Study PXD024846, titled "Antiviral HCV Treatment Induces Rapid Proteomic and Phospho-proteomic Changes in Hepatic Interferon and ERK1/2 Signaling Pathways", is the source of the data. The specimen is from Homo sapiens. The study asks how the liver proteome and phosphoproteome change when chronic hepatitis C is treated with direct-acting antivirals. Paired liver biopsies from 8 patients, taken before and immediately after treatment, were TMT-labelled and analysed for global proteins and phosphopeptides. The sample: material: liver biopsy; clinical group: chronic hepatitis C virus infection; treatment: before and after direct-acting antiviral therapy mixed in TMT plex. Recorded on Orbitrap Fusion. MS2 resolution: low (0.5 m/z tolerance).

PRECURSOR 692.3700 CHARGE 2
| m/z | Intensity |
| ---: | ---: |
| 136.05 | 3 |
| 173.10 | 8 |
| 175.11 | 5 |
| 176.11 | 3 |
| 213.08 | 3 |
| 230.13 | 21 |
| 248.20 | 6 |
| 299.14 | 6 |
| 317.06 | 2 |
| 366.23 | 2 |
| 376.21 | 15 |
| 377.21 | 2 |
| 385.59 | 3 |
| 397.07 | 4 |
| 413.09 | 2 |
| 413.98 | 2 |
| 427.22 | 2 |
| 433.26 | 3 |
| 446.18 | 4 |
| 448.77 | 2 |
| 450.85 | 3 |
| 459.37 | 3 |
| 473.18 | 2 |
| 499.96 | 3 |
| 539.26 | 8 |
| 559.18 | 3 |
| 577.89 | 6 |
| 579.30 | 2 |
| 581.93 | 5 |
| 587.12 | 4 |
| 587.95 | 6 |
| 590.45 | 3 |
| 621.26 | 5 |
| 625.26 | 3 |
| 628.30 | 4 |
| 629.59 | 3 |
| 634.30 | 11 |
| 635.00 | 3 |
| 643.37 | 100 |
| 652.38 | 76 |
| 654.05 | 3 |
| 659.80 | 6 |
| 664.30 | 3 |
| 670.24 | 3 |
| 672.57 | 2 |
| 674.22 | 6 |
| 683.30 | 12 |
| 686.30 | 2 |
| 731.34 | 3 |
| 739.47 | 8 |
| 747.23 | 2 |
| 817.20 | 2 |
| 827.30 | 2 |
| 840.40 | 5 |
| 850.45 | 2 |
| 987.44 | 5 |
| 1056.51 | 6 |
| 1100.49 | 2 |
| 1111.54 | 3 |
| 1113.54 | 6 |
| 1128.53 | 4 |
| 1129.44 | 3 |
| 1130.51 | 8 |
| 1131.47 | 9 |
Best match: (tmt)-S(ph)FTSLYK(tmt) (firm, 99%)
Modified residues: a TMT 6/10/11-plex tag on the N-terminus, phosphorylation on S1 and a TMT 6/10/11-plex tag on K7
Elemental formula: C56[13C]8H101N10[15N]2O19P
Explained intensity: 56%
Bonds covered: 6 of 6
Protein: Centrosomal protein of 170 kDa (CEP170, Q5SW79)
Measured neutral mass: 1382.725 Da
Labelled peaks: 643.37 is prec-98^2, 652.38 is y3, 376.21 is y1, 683.30 is prec-18^2, 634.30 is b4-98 or y3-18, 739.47 is y4, 539.26 is y2, 840.40 is y5, 987.44 is y6, 397.07 is b1, 446.18 is b2-98, 136.05 is imm. Y, 747.23 is b5-98, 827.30 is b5-18, 377.21 is y1 13C